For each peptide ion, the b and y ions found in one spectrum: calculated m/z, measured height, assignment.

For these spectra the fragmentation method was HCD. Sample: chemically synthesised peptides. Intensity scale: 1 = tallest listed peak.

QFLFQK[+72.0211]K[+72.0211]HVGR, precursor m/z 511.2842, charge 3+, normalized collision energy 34
175.119/0.32 (y1)
232.140/0.68 (y2)
234.638/0.14 (y4^2)
276.134/0.23 (b2)
331.209/0.54 (y3)
334.696/0.10 (y5^2)
389.218/0.10 (b3)
434.754/0.35 (y6^2)
468.268/1.00 (y4)
498.783/0.23 (y7^2)
572.317/0.70 (y8^2)
628.859/0.22 (y9^2)
668.384/0.62 (y5)
702.393/0.06 (y10^2)
864.461/0.05 (b6)
868.500/0.62 (y6)
996.559/0.22 (y7)
1143.627/0.08 (y8)

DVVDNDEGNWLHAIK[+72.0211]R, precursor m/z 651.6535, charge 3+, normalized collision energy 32
175.119/0.99 (y1)
215.103/1.00 (b2)
314.171/0.17 (b3)
375.235/0.15 (y2)
405.253/0.05 (y6^2)
488.319/0.17 (y3)
498.293/0.13 (y7^2)
555.314/0.11 (y8^2)
559.356/0.26 (y4)
583.825/0.13 (y9^2)
648.346/0.24 (y10^2)
696.415/0.45 (y5)
697.802/0.08 (b12^2)
705.860/0.16 (y11^2)
762.881/0.14 (y12^2)
809.499/0.12 (y6)
820.395/0.27 (y13^2)
869.929/0.22 (y14^2)
1109.621/0.01 (y8)
1166.643/0.09 (y9)
1295.686/0.03 (y10)

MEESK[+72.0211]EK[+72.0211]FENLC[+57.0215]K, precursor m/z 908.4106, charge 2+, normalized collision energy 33
147.113/1.00 (y1)
505.752/0.23 (y7^2)
1139.540/0.97 (y8)
1339.656/0.28 (y9)
1426.688/0.71 (y10)
1684.773/0.35 (y12)

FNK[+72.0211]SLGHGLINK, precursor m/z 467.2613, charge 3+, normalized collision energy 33
147.113/0.85 (y1)
261.156/1.00 (y2)
262.119/0.26 (b2)
341.206/0.21 (y6^2)
369.716/0.35 (y7^2)
374.240/0.32 (y3)
426.259/0.15 (y8^2)
457.230/0.12 (b8^2)
462.235/0.33 (b3)
469.775/0.32 (y9^2)
487.324/0.08 (y4)
544.345/0.67 (y5)
549.267/0.05 (b4)
569.833/0.27 (y10^2)
626.854/0.21 (y11^2)
681.404/0.26 (y6)
738.426/0.63 (y7)
851.510/0.31 (y8)
938.542/0.55 (y9)
1026.537/0.05 (b9)

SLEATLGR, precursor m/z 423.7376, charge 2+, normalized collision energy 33
175.119/0.15 (y1)
201.123/0.29 (b2)
223.640/0.01 (y4^2)
232.140/0.17 (y2)
330.166/0.04 (b3)
345.224/0.11 (y3)
380.222/0.01 (y7^2)
401.203/0.01 (b4)
446.272/0.22 (y4)
517.309/0.54 (y5)
646.352/1.00 (y6)
759.436/0.01 (y7)

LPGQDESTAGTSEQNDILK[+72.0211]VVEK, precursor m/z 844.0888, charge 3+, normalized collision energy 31
147.113/0.60 (y1)
211.144/0.04 (b2)
268.166/0.01 (b3)
276.155/0.44 (y2)
337.708/0.02 (y5^2)
375.224/0.95 (y3)
394.250/0.10 (y6^2)
396.224/0.06 (b4)
450.792/0.07 (y7^2)
474.292/0.79 (y4)
511.251/0.16 (b5)
640.294/0.15 (b6)
674.408/1.00 (y5)
787.492/0.94 (y6)
899.411/0.21 (b9)
900.576/0.52 (y7)
956.432/0.13 (b10)
1015.603/0.55 (y8)
1057.480/0.12 (b11)
1078.521/0.01 (b20^2)
1129.646/0.60 (y9)
1192.577/0.05 (b22^2)
1257.705/0.19 (y10)
1273.554/0.18 (b13)
1386.747/0.07 (y11)
1515.656/0.04 (b15)
1631.849/0.04 (y14)

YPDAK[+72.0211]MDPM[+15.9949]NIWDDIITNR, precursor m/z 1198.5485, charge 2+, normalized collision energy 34
175.119/1.00 (y1)
261.123/0.15 (b2)
289.162/0.19 (y2)
376.150/0.45 (b3)
390.210/0.79 (y3)
447.187/0.49 (b4)
503.294/0.40 (y4)
616.378/0.71 (y5)
647.304/0.43 (b5)
731.405/0.96 (y6)
846.432/0.35 (y7)
893.371/0.31 (b7)
1032.511/0.83 (y8)
1145.595/0.28 (y9)
1259.638/0.35 (y10)
1503.726/0.34 (y12)

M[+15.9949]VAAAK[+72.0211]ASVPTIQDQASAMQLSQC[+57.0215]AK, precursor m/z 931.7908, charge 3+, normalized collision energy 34
147.113/0.52 (y1)
218.150/0.13 (y2)
247.111/0.35 (b2)
318.148/0.71 (b3)
389.185/0.39 (b4)
460.222/0.39 (b5)
660.339/1.00 (b6)
731.376/0.43 (b7)
800.406/0.42 (b15^2)
818.408/0.28 (b8)
917.476/0.42 (b9)

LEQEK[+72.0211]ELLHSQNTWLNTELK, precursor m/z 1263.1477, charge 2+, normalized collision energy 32
147.113/0.12 (y1)
243.134/0.10 (b2)
260.197/0.63 (y2)
371.193/0.12 (b3)
389.239/0.28 (y3)
490.287/0.31 (y4)
500.235/0.23 (b4)
604.330/0.81 (y5)
640.330/0.09 (b10^2)
667.341/0.07 (y11^2)
700.351/0.10 (b5)
717.414/0.15 (y6)
811.905/0.03 (b13^2)
829.394/0.44 (b6)
848.954/0.30 (y14^2)
903.493/0.36 (y7)
904.944/0.09 (b14^2)
942.478/0.27 (b7)
1004.541/0.30 (y8)
1013.534/0.29 (y16^2)
1055.562/0.18 (b8)
1118.584/0.30 (y9)
1133.553/0.10 (b18^2)
1142.084/0.43 (y18^2)
1192.621/0.21 (b9)
1206.606/0.35 (y19^2)
1246.643/0.27 (y10)
1279.653/0.11 (b10)
1333.675/0.64 (y11)
1407.711/0.12 (b11)
1470.734/1.00 (y12)
1583.818/0.21 (y13)
1622.802/0.19 (b13)
1696.902/0.04 (y14)
1808.881/0.08 (b14)
1825.944/0.03 (y15)
1921.965/0.12 (b15)

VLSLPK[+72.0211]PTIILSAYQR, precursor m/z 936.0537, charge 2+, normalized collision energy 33
175.119/0.04 (y1)
213.160/0.21 (b2)
300.192/0.21 (b3)
303.178/0.01 (y2)
413.276/0.01 (b4)
466.241/0.02 (y3)
510.329/0.01 (b5)
537.278/0.03 (y4)
581.335/0.01 (y10^2)
624.310/0.06 (y5)
681.393/0.03 (y11^2)
729.919/0.05 (y12^2)
737.394/0.07 (y6)
786.461/0.01 (y13^2)
850.478/0.11 (y7)
963.562/0.04 (y8)
1064.610/0.04 (y9)
1161.663/1.00 (y10)
1361.779/0.08 (y11)
1458.832/0.79 (y12)
1571.916/0.02 (y13)
1658.948/0.05 (y14)

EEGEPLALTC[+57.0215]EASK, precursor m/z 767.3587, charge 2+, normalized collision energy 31
147.113/0.30 (y1)
234.145/0.22 (y2)
259.092/0.29 (b2)
305.182/0.13 (y3)
316.114/0.52 (b3)
434.225/0.03 (y4)
445.157/0.09 (b4)
496.758/0.03 (y9^2)
545.284/0.40 (y10^2)
594.255/0.47 (y5)
655.293/0.02 (b6)
695.303/0.40 (y6)
808.387/0.32 (y7)
839.415/0.07 (b8)
879.424/0.56 (y8)
940.462/0.13 (b9)
992.508/0.18 (y9)
1089.561/1.00 (y10)
1275.625/0.08 (y12)